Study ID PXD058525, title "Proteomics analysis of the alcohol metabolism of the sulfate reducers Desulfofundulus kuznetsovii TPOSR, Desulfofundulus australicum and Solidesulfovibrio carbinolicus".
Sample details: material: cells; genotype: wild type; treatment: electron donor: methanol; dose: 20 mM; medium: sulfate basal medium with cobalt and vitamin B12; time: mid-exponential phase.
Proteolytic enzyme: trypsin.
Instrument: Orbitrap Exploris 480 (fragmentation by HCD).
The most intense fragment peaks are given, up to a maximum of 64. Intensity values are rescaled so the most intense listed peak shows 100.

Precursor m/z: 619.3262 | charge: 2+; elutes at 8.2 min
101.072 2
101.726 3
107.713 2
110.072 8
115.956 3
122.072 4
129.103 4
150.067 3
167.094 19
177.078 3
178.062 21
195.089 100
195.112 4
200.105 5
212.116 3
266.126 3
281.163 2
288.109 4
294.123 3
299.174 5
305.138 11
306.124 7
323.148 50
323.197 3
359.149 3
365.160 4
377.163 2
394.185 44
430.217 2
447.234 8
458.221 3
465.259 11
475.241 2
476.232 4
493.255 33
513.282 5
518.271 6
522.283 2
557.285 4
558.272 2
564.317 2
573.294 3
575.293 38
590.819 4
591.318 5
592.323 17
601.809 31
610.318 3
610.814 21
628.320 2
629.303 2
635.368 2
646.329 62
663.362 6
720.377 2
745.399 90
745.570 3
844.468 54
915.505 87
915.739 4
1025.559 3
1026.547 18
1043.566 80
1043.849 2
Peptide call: GHQAVVAGAGASGR
Confidence in the match: very high, 99%
Alternative assignments: none found
Modifications: none
Calculated monoisotopic mass: 1236.6323 Da
Mass error: +4.5 ppm
Intensity explained: 88%
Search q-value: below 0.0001
Protein: UDP-N-acetylmuramoylalanine--D-glutamate ligase (murD, A0A4P6HJN9)
Residues: 12-25
Precursor neutral mass: 1236.638 Da
Explained peaks: {"447.234": "y5", "518.271": "y6 +A", "575.293": "y7 +G", "646.329": "y8 +A", "745.399": "y9 +V", "844.468": "y10 +V", "915.505": "y11 +A", "1043.566": "y12 +Q", "522.283": "y12++", "590.819": "y13++ +H", "195.089": "b2 +GH", "323.148": "b3 +Q", "394.185": "b4 +A", "493.255": "b5 +V", "592.323": "b6 +V", "663.362": "b7 +A", "720.377": "b8 +G", "557.285": "y7-H2O", "628.320": "y8-H2O", "629.303": "y8-NH3", "1025.559": "y12-H2O", "1026.547": "y12-NH3", "513.282": "y12-H2O++", "177.078": "b2-H2O", "305.138": "b3-H2O", "306.124": "b3-NH3", "377.163": "b4-NH3", "475.241": "b5-H2O", "476.232": "b5-NH3", "167.094": "a2", "465.259": "a5", "635.368": "a7", "610.318": "precursor-H2O++", "610.814": "precursor-NH3++", "200.105": "int QA", "266.126": "int HQ", "299.174": "int QAV", "101.072": "imm(Q)", "110.072": "imm(H)", "591.318": "y13++ isotope"}